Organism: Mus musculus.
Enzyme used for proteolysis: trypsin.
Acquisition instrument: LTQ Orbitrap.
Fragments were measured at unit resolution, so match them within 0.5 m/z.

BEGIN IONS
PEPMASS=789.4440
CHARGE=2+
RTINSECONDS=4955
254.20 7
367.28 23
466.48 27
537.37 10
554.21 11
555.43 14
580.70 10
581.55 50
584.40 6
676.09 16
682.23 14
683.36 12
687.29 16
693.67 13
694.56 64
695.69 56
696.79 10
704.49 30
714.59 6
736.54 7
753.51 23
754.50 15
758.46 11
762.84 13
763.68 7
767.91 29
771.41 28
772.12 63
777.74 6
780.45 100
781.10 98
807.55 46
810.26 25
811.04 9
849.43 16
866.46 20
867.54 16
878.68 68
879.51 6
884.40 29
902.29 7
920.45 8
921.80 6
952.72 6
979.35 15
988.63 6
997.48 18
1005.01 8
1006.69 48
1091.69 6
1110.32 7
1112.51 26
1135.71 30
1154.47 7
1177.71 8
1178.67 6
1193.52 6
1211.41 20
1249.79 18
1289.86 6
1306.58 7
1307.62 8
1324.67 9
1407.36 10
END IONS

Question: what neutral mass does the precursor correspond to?
The m/z less the proton mass (1.00728), all multiplied by 2, is 1576.873 Da.

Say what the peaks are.
254.20 → y2
367.28 → y3
466.48 → y4
581.55 → y5
694.56 → y6
807.55 → y7
878.68 → y8
1006.69 → y9
1135.71 → y10
1249.79 → y11
676.09 → y12++
704.49 → y13++
771.41 → b8
884.40 → b9
997.48 → b10
1112.51 → b11
1324.67 → b13
988.63 → y9-H2O
554.21 → b6-H2O
555.43 → b6-NH3
682.23 → b7-H2O
753.51 → b8-H2O
866.46 → b9-H2O
1193.52 → b12-H2O
1306.58 → b13-H2O
1307.62 → b13-NH3
780.45 → p-H2O++
754.50 → b8-H2O M+1
879.51 → y8 M+1

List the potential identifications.
GIGTNEQAIIDVLTK[Label:13C(6)] (confidence 99%)